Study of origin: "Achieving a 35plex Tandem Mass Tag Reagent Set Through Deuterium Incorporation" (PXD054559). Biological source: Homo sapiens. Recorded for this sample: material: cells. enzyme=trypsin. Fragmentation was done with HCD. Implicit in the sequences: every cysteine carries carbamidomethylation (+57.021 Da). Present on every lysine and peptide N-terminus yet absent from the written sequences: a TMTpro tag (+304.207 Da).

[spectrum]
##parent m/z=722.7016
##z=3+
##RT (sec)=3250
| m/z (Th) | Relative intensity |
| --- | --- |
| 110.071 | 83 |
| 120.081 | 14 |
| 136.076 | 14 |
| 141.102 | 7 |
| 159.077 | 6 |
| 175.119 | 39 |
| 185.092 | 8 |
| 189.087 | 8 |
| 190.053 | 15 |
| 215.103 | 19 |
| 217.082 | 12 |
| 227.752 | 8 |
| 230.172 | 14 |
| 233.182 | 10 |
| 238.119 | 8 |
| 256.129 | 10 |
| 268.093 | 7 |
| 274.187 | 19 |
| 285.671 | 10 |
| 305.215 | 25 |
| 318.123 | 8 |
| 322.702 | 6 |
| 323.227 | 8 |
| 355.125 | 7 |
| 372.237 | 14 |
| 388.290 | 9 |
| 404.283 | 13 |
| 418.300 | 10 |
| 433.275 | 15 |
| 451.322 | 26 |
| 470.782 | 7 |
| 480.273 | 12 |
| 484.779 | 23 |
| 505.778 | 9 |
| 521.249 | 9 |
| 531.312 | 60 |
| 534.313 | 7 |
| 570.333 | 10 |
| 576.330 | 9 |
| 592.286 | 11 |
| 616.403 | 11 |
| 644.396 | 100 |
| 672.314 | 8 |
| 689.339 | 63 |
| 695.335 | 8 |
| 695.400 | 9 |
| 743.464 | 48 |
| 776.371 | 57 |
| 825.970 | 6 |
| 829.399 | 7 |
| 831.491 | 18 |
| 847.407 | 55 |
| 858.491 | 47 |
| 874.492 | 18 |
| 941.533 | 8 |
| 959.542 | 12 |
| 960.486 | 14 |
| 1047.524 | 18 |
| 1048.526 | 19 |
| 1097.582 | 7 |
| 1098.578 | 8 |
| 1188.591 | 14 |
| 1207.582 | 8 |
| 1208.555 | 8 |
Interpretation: PEIVDTCSLASPASVCR
Conf.: 99%
Calculated mass: 2165.0781 Da
Bonds covered: 13 of 16
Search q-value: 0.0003
Species: Homo sapiens
Neutral mass: 2165.083 Da
Annotation:
- b3, 644.396
- y6, 689.339
- b2, 531.312
- y7, 776.371
- y8, 847.407
- b4, 743.464
- b5, 858.491
- y1, 175.119
- cleaved tag, 305.215
- int(VD), 215.103
- y10 M+1, 1048.526
- y10, 1047.524
- y9, 960.486
- b8-H2O, 1188.591
- b6, 959.542
- int(DT), 217.082
- a3, 616.403
- y5, 592.286
- int(ASP), 256.129
- y4, 521.249
- y2-NH3, 318.123
- b6-H2O, 941.533
- y6-NH3, 672.314
- int(DT-CO), 189.087
- int(ASP-H2O), 238.119
- int(SP), 185.092
- y8-H2O, 829.399
- int(AS), 159.077